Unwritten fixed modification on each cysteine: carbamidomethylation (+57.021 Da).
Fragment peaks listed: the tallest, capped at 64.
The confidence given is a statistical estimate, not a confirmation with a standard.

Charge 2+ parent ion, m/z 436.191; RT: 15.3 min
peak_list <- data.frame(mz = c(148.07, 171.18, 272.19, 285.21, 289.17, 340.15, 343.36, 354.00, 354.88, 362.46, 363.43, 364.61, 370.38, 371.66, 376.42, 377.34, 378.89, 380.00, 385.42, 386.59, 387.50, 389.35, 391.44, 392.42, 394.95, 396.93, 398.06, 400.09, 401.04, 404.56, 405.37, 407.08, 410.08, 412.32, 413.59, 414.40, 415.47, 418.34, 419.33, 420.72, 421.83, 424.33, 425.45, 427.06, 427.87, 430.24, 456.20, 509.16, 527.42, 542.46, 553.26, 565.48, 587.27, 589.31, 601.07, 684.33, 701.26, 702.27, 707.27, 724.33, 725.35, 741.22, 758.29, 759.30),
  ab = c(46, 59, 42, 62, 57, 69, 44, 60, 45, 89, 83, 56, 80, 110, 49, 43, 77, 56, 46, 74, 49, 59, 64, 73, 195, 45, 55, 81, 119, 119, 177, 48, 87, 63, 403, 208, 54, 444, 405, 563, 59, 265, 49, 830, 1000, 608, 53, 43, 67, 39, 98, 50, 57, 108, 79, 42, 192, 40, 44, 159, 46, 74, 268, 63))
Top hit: IGNMHGNE
How sure: 99%
Competing matches: none in contention
Chemical formula: C34H54N12O13S | Intensity explained: 24% | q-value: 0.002 | Cleavage: one end was not made by the enzyme
Peak identities: y1+ = 148.07; y4+ = 456.20; y5+ = 587.27; y6+ = 701.26; y7+ = 758.29; b2+ = 171.18; b3+ = 285.21; b5+ = 553.26; b7+ = 724.33; y6-NH3+ = 684.33; y7-NH3+ = 741.22; b7-NH3+ = 707.27; prec-H2O++ = 427.06; y6+ iso1 = 702.27; b7+ iso1 = 725.35; y7+ iso1 = 759.30

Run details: The material is from Homo sapiens. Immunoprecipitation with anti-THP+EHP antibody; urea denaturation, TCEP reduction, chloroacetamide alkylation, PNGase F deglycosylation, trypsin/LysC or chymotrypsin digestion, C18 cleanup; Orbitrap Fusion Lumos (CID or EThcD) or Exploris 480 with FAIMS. Sample conditions: method: Orbitrap Fusion Lumos, chymotrypsin digest, CID. Proteins were cut into peptides with chymotrypsin. Fragmentation technique: CID. Expect fragment mass errors of up to 0.5 m/z.